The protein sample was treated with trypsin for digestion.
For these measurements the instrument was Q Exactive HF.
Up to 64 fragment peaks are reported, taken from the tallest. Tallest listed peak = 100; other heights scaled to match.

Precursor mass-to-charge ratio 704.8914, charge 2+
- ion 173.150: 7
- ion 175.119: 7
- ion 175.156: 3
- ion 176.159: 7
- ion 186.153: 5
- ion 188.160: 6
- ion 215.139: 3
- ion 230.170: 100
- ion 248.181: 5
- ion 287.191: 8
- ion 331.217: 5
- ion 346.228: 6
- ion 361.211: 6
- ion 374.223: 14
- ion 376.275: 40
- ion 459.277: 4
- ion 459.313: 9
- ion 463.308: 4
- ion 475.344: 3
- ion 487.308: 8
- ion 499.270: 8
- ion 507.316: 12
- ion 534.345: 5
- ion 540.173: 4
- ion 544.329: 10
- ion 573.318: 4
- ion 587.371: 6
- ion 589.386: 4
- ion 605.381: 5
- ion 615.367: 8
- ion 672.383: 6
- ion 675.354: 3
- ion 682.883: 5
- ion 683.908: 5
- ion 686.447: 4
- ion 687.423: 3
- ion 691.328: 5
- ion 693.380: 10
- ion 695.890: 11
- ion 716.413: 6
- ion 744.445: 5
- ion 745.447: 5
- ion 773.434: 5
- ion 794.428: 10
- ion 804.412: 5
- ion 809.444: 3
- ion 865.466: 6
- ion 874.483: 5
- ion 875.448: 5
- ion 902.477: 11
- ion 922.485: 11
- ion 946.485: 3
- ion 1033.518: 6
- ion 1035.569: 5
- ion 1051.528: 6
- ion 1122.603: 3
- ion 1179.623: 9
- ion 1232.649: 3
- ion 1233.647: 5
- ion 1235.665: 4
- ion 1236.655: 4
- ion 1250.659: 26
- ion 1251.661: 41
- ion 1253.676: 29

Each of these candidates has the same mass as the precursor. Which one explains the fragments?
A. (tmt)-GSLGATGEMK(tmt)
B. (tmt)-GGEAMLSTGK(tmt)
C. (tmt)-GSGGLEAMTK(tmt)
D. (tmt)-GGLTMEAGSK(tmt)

A fits best.

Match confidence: 0.99
Peak identities:
* 230.170 = tag ion
* 287.191 = b1
* 346.228 = a2
* 374.223 = b2
* 376.275 = y1
* 459.313 = a3
* 487.308 = b3
* 507.316 = y2
* 544.329 = b4
* 587.371 = a5
* 615.367 = b5
* 693.380 = y4
* 695.890 = precursor-H2O++
* 716.413 = b6
* 745.447 = a7
* 773.434 = b7
* 794.428 = y5
* 865.466 = y6
* 874.483 = a8
* 902.477 = b8
* 922.485 = y7
* 1033.518 = b9
* 1035.569 = y8
* 1122.603 = y9